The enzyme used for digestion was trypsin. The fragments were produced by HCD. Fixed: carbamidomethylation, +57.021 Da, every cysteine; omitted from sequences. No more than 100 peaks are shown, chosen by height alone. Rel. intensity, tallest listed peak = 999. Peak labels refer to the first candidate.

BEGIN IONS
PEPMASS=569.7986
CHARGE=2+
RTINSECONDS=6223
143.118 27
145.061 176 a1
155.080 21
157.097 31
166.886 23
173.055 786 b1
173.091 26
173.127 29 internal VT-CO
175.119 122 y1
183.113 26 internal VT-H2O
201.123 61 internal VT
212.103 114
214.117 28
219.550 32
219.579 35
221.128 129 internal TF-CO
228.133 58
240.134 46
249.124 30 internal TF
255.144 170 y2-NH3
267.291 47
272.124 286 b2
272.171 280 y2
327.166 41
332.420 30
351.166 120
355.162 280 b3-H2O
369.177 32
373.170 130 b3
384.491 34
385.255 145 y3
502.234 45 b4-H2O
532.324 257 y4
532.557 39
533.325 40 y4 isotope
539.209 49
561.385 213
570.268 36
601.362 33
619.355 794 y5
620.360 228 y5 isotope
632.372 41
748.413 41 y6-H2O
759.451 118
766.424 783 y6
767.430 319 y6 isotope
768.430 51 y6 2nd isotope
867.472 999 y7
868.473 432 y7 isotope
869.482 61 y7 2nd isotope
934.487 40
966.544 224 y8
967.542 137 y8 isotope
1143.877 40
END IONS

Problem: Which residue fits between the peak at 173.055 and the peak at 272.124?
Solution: The gap amounts to 99.069; the matching residue is valine (V) at residue mass 99.068.

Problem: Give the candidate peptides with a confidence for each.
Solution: (carb)-EVTFSFIPR - near certain, 99%

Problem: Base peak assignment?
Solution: m/z 867.472 = y7; the last 7 residues (TFSFIPR), charge 1+.

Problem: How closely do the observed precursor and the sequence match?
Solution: Computed m/z 569.7982, giving +0.7 ppm error.

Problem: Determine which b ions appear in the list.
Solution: b1, b2 and b3.